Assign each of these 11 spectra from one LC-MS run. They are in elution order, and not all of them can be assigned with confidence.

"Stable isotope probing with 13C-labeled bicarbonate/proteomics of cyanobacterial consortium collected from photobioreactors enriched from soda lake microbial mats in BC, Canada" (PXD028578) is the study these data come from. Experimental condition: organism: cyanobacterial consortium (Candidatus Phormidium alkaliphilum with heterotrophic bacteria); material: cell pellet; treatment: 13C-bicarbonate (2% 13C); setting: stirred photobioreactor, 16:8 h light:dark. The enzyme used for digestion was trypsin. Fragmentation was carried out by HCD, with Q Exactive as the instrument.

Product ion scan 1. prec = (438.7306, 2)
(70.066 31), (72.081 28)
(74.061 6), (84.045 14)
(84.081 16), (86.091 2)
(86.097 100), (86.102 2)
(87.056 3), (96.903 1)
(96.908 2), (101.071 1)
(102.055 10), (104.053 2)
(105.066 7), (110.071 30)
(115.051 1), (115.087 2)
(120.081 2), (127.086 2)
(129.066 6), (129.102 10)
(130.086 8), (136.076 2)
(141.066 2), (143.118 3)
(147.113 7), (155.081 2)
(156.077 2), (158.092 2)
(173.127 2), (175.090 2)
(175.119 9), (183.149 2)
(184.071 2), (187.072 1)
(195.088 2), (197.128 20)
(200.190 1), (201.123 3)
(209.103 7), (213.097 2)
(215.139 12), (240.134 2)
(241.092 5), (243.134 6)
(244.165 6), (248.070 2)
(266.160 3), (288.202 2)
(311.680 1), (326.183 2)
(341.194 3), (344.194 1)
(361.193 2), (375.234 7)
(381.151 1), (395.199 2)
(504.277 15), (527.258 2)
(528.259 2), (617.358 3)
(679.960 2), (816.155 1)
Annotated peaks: 86.10: immonium L/I, 504.28: y4, 84.05: immonium E-H2O, 102.06: immonium E, 175.12: y1, 375.23: y3, 241.09: b4-H2O, 617.36: y5, 87.06: a2, 288.20: y2, 184.07: b3-H2O, 158.09: y1-NH3, 115.05: b2
Proposed peptides:
1. GGSGIESLR isolated at M+1: likely, 80%
2. something else: long shot, 20%

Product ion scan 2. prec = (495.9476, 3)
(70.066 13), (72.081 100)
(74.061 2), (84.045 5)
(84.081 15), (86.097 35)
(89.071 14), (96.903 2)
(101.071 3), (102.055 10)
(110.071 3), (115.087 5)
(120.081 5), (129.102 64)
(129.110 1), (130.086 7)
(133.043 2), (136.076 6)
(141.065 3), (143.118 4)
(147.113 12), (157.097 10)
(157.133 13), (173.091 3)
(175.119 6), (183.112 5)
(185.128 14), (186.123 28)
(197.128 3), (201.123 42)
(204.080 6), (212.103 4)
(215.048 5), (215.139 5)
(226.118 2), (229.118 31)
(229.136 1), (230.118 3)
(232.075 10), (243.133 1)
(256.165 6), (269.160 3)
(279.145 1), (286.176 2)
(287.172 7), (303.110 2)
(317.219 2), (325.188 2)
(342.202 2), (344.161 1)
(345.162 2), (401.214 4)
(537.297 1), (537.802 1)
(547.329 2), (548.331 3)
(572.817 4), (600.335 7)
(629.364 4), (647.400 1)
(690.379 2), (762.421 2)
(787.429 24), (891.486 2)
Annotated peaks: 72.08: immonium V, 129.10: y1-H2O, 201.12: a2, 86.10: immonium L/I, 229.12: b2, 186.12: internal GK, 787.43: y8, 84.08: immonium K-NH3, 185.13: internal LA, 157.13: internal LA-CO, 70.07: immonium P, 147.11: y1, 102.06: immonium E, 130.09: y1-NH3, 287.17: internal TGK, 84.05: immonium E-H2O, 215.14: internal EL-CO, 629.36: y13^2+, 572.82: y12^2+, 269.16: internal TGK-H2O, 173.09: internal AT, 690.38: y7, 74.06: y1^2+, 317.22: y3, 342.20: b3, 286.18: internal LAT, 537.80: y11^2+ isotope, 243.13: internal EL, 537.30: y11^2+
Proposed peptides:
1. VELATGKPGTNTGLK: near certain, 99%

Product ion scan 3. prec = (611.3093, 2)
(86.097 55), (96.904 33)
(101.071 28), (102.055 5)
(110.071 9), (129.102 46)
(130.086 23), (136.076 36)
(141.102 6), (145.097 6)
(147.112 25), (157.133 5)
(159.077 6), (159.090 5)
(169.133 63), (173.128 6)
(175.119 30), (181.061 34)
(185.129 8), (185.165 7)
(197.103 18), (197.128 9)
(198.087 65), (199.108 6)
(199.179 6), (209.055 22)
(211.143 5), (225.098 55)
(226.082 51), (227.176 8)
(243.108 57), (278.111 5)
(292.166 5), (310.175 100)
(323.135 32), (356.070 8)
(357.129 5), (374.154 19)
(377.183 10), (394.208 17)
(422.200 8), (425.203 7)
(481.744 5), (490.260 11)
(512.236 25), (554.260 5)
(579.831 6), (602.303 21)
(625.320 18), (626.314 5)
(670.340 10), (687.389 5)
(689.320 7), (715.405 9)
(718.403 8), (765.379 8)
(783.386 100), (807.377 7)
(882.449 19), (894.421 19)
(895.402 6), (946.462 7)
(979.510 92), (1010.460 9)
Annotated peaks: 310.18: y2, 783.39: y7, 979.51: y9, 169.13: internal PV-CO, 243.11: b2, 225.10: b2-H2O, 86.10: immonium L/I, 226.08: b2-NH3, 129.10: y1-H2O, 136.08: immonium Y, 323.14: b3-NH3, 101.07: a1, 512.24: y4, 147.11: y1, 130.09: y1-NH3, 602.30: p-H2O^2+, 882.45: y8, 625.32: y5, 490.26: y9^2+, 197.13: internal PV, 765.38: y7-H2O, 422.20: b4-NH3, 425.20: y3, 159.08: internal GT, 292.17: y2-H2O, 481.74: y9-NH3^2+
Proposed peptides:
1. QNPVGTISDYK: near certain, 99%

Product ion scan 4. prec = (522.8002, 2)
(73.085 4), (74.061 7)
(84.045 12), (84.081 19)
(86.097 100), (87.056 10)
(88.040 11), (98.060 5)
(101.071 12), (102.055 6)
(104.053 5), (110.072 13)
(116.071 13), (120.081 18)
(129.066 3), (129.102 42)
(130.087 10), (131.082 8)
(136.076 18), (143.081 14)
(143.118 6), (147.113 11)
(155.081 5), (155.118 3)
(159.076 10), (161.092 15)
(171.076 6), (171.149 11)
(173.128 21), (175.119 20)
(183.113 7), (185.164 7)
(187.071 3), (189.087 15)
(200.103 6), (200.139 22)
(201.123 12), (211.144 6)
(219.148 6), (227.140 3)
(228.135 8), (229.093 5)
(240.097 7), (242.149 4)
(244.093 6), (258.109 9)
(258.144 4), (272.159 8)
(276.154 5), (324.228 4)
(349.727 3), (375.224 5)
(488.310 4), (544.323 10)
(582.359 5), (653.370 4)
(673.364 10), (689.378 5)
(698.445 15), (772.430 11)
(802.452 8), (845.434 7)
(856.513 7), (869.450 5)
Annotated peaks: 86.10: immonium L/I, 129.10: y1-H2O, 84.08: immonium K-NH3, 189.09: b2, 161.09: a2, 698.45: y6, 84.05: immonium E-H2O, 147.11: y1, 130.09: y1-NH3, 258.11: b3-H2O, 856.51: y8, 74.06: immonium T, 171.08: b2-H2O, 102.06: immonium E, 375.22: y3, 276.15: y2, 258.14: y2-H2O, 324.23: internal PLL, 488.31: y4, 349.73: y6^2+
Proposed peptides:
1. STSAPLLVEK: near certain, 99%

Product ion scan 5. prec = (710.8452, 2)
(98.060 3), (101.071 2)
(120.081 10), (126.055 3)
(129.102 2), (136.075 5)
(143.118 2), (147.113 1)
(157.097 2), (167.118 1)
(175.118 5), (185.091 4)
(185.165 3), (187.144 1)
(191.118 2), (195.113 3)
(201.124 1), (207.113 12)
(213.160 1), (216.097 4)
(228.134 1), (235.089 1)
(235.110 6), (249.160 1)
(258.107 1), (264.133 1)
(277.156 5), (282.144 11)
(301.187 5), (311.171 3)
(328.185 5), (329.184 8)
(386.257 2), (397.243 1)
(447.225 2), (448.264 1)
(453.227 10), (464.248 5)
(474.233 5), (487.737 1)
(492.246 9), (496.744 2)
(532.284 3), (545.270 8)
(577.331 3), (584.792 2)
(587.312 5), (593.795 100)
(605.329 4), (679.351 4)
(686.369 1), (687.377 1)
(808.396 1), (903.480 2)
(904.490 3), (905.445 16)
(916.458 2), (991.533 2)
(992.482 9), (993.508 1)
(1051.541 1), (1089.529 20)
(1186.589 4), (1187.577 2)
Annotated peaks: 593.80: y11^2+, 1089.53: y10, 905.45: y8, 207.11: a2, 282.14: internal PPS, 453.23: y8^2+, 120.08: immonium F, 992.48: y9, 545.27: y10^2+, 235.11: b2, 175.12: y1, 185.09: internal PS, 679.35: y6, 1186.59: y11, 532.28: y5, 195.11: internal PP, 584.79: y11-H2O^2+, 157.10: internal PS-CO, 101.07: immonium Q, 496.74: y9^2+, 487.74: y9-H2O^2+, 808.40: y7, 264.13: internal PPS-H2O, 167.12: internal PP-CO
Proposed peptides:
1. SFPPSPEFSAQAR: near certain, 99%

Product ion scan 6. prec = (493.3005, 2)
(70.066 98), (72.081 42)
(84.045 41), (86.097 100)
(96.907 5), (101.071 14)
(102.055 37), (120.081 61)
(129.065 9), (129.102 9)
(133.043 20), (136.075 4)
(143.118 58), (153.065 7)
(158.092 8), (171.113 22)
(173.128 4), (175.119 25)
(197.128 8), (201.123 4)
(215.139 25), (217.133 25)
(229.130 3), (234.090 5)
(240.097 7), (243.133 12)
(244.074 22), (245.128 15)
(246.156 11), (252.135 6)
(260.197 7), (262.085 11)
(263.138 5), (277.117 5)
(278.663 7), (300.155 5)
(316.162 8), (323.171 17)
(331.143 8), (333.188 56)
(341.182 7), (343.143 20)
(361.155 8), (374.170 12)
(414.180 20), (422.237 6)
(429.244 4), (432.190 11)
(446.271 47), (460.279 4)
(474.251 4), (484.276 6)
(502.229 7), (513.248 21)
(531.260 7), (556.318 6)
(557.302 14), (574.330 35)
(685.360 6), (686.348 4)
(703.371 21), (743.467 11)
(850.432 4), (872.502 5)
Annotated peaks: 86.10: immonium L/I, 84.05: immonium E-H2O, 102.06: immonium E, 215.14: a2, 243.13: b2, 743.47: y7, 129.10: y1-H2O, 260.20: y2, 872.50: y8, 300.16: b3, 460.28: y4
Proposed peptides:
1. IEGLIAELK: near certain, 99%

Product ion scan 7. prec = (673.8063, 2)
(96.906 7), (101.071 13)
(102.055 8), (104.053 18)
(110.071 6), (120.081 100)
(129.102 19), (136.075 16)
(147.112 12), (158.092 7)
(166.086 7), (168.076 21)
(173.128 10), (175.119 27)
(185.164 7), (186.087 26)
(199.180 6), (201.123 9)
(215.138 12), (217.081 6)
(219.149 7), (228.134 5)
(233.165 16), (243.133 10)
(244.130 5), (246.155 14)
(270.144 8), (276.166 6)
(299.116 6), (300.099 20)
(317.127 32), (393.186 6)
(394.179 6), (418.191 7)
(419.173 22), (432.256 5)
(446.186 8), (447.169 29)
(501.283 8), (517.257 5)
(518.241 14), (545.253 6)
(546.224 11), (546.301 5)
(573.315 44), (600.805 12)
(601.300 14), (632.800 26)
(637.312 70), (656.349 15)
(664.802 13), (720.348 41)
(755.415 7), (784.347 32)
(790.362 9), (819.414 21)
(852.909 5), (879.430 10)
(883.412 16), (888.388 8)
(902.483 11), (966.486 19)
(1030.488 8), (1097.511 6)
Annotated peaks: 120.08: immonium F, 637.31: y5, 573.32: y5-CH4SO, 720.35: y6-CH4SO, 784.35: y6, 317.13: b3, 447.17: b4-NH3, 175.12: y1, 186.09: b2, 168.08: b2-H2O, 819.41: y7-CH4SO, 300.10: b3-NH3, 966.49: y8-CH4SO, 104.05: immonium M, 883.41: y7, 246.16: y2, 101.07: a1, 664.80: p-H2O^2+, 1030.49: y8, 446.19: b4-H2O, 158.09: a2, 394.18: internal FVM(ox), 545.25: b5-H2O, 299.12: b3-H2O, 393.19: y3
Proposed peptides:
1. QGMFVM(ox)PFM(ox)AR: near certain, 99%

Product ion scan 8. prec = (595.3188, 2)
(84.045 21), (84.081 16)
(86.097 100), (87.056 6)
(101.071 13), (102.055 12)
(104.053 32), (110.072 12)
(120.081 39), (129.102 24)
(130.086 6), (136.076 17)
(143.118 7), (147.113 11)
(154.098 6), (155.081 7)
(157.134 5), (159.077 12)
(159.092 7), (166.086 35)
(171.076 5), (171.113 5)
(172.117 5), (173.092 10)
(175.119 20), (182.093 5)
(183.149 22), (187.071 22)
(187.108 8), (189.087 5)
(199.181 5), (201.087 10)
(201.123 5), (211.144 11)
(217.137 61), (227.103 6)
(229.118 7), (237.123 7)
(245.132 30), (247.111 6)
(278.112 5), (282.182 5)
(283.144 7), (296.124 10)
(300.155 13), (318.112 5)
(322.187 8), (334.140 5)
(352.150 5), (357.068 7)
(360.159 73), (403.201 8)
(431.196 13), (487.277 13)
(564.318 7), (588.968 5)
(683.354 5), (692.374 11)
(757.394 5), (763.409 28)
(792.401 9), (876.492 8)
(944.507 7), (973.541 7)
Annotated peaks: 86.10: immonium L/I, 120.08: immonium F, 763.41: y6, 84.05: immonium E-H2O, 175.12: y1, 487.28: y8^2+, 101.07: immonium Q, 102.06: a1, 692.37: y5, 296.12: b3-H2O, 876.49: y7, 322.19: y2, 564.32: y4, 973.54: y8, 189.09: a2, 282.18: internal PLA
Proposed peptides:
1. ESPLAQELFR: very likely, 90%

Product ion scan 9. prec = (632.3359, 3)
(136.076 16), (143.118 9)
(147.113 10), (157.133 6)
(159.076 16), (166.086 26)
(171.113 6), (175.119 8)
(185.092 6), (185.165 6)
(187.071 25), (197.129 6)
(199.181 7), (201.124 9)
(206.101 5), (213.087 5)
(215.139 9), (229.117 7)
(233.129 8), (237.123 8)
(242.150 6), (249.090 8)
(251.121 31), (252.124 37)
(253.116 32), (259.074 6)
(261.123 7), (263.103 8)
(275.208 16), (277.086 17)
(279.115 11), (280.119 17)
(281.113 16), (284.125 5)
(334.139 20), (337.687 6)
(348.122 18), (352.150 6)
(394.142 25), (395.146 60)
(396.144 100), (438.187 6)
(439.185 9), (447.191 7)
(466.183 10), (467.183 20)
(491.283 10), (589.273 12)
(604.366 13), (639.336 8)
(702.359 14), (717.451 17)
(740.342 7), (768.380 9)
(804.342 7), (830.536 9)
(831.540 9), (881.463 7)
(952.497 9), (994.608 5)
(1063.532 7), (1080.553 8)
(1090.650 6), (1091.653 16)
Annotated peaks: 136.08: immonium Y, 702.36: b6, 589.27: b5, 147.11: y1, 952.50: y8, 768.38: y6, 1080.55: y9, 639.34: y5, 881.46: y7, 1063.53: y9-NH3
Proposed peptides:
1. M(ox)KGQQIIQAIESEYLK: very likely, 90%
Likely interfering peptide: M(ox)EAVLDEPYILLTDKK, charge 3, m/z 632.00; its peaks: 275.21: y2, 277.09: b2, 348.12: b3, 447.19: b4, 491.28: y4, 604.37: y5, 717.45: y6, 804.34: b7, 830.54: y7, 1090.65: y9

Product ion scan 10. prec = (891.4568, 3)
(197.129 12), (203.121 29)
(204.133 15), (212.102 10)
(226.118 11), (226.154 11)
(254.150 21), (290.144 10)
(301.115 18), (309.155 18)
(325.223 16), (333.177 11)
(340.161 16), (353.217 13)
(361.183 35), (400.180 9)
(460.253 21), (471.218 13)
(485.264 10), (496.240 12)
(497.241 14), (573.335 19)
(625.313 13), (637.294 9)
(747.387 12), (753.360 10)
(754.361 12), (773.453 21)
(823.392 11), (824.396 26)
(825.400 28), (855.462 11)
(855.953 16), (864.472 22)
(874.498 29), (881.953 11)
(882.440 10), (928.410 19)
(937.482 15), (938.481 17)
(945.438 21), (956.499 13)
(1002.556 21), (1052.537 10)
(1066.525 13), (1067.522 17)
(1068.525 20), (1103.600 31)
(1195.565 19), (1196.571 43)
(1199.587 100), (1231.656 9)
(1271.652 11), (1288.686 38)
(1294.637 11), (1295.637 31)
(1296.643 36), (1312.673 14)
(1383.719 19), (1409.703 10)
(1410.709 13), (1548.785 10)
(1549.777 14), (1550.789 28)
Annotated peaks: 1288.69: y12, 361.18: y3, 1103.60: y10, 874.50: y8, 864.47: y17^2+, 460.25: y4, 773.45: y7, 1002.56: y9, 945.44: b9, 928.41: b9-NH3, 573.34: y5, 340.16: internal PNQ, 855.95: y17-NH3^2+, 937.48: y18-NH3^2+, 1271.65: y12-NH3, 855.46: y17-H2O^2+, 226.12: internal PGA, 290.14: y2, 637.29: b6-NH3, 1231.66: y11
Proposed peptides:
1. NSPNQIAGYPGATLGQTQTSILVADR: very likely, 90%

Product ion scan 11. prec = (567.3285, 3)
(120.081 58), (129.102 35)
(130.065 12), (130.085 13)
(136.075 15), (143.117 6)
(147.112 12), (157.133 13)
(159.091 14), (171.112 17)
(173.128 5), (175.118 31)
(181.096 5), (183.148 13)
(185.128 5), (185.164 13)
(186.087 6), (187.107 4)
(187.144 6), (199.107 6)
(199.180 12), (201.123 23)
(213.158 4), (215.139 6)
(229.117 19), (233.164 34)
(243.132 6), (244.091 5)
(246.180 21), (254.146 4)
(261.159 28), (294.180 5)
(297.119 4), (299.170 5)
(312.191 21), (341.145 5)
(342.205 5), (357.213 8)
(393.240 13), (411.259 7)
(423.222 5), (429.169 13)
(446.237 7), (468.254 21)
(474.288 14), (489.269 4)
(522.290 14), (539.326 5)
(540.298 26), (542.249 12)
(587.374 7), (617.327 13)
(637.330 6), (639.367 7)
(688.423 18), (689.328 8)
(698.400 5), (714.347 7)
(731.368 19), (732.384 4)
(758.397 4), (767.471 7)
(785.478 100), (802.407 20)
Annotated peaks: 785.48: y7, 120.08: immonium F, 129.10: y1-H2O, 233.16: a2, 261.16: b2, 540.30: internal PTLVE, 201.12: internal ID-CO, 246.18: y2, 312.19: internal IPT, 802.41: b7, 229.12: internal ID, 731.37: b6, 688.42: y6, 171.11: internal PT-CO, 474.29: y4, 157.13: internal AI-CO, 185.16: internal LV-CO, 429.17: internal DQNA, 393.24: y7^2+, 617.33: b5, 130.09: y1-NH3, 147.11: y1, 357.21: y3-H2O, 639.37: internal PTLVEV, 411.26: internal PTLV, 714.35: b6-NH3, 767.47: y7-H2O, 587.37: y5, 215.14: internal TL, 199.11: internal PT, 187.14: internal TL-CO, 186.09: internal NA, 299.17: internal NAI, 185.13: internal AI, 181.10: internal PT-H2O, 244.09: internal DQ, 294.18: internal IPT-H2O, 213.16: internal LV, 489.27: b4
Proposed peptides:
1. LFIDQNAIPTLVEVK: near certain, 99%